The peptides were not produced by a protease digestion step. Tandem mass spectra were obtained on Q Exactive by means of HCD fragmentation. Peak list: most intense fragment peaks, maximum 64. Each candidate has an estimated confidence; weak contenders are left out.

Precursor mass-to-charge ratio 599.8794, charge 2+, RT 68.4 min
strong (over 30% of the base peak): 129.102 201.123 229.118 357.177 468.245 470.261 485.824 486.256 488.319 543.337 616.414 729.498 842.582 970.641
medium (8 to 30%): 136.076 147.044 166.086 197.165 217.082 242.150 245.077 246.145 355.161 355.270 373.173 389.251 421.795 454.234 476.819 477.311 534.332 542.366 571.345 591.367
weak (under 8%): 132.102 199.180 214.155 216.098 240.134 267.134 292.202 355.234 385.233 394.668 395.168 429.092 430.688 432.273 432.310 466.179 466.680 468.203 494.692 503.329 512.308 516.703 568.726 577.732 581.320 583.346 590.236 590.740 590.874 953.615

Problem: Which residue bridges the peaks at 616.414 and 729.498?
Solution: That is a gap of 113.084, so it matches leucine or isoleucine (L/I) (residue mass 113.084).

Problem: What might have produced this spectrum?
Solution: DLQLIKVTRL (prob. 99%)

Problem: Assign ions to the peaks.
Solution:
ion	m/z
y1	132.102
a2	201.123
int. LQ-CO	214.155
b2	229.118
int. LQ	242.150
int. LQL	355.234
int. LIK	355.270
b3	357.177
y3	389.251
y7^2+	421.795
b4	470.261
y8-H2O^2+	476.819
y8-NH3^2+	477.311
y8^2+	485.824
y4	488.319
b9^2+	534.332
y9^2+	542.366
b5	583.346
parent-H2O^2+	590.874
parent-NH3^2+	591.367
y5	616.414
y6	729.498
y7	842.582
y8-NH3	953.615
y8	970.641

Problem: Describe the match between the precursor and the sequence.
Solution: Computed m/z 599.8795, giving -0.2 ppm error.